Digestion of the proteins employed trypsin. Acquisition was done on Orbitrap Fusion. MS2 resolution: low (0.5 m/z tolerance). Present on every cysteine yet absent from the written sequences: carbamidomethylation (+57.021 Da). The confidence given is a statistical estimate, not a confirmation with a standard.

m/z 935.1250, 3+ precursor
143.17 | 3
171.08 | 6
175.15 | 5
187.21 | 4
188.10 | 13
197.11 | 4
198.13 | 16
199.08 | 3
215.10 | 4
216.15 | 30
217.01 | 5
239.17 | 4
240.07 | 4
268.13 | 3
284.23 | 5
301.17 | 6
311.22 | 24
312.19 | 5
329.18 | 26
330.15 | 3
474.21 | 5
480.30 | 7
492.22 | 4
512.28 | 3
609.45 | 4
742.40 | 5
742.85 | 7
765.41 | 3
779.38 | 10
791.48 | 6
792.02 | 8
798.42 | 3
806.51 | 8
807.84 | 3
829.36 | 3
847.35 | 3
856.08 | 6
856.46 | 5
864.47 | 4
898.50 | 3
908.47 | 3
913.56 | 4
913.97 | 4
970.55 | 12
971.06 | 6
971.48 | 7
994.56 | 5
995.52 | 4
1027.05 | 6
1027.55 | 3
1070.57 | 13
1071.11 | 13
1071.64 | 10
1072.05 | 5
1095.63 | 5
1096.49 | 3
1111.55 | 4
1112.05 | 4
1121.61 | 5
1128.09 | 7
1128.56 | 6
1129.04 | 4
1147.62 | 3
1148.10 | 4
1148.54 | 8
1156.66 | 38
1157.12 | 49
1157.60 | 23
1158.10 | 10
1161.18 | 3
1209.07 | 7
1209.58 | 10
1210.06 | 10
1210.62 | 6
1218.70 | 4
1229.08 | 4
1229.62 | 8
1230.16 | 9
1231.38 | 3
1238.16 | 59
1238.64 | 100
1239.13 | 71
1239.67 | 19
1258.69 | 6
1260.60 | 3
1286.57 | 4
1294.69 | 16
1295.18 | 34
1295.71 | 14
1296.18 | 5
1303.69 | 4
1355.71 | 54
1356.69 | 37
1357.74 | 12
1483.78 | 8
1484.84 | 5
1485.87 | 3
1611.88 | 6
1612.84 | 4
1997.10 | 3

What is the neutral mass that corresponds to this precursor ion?
From (m/z − 1.00728) × 3 we get 2802.353 Da.

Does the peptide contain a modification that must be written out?
No reportable modification.

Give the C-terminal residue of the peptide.
R (arginine).

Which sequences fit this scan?
1. NTIYGDSINDVQKPYTSQGIESAFR, 99%

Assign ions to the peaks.
1238.16: y22²⁺
1355.71: y12
1156.66: y21²⁺
1356.69: y12 iso1
216.15: b2
329.18: b3
311.22: b3-H2O
1294.69: y23²⁺
198.13: b2-H2O
188.10: a2
1070.57: y19²⁺
970.55: y17²⁺
779.38: y7
806.51: y14²⁺
1483.78: y13
480.30: y4
1128.09: y20²⁺
1258.69: y11
856.08: y15²⁺
1027.05: y18²⁺
1611.88: y14
301.17: a3
994.56: y9
1095.63: y10
742.40: y13²⁺
474.21: b4-H2O
175.15: y1
1484.84: y13 iso1
492.22: b4
864.47: b8
1612.84: y14 iso1
197.11: y3²⁺
913.56: y16²⁺
1096.49: y10 iso1

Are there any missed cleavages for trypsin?
Missed sites: 0.

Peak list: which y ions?
y1, y3, y4, y7, y9, y10, y11, y12, y13, y14, y15, y16, y17, y18, y19, y20, y21, y22 and y23.

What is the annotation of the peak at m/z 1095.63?
m/z 1095.63 is due to y10, that is, the last 10 residues (TSQGIESAFR), charge 1+.

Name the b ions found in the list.
b2, b3, b4 and b8.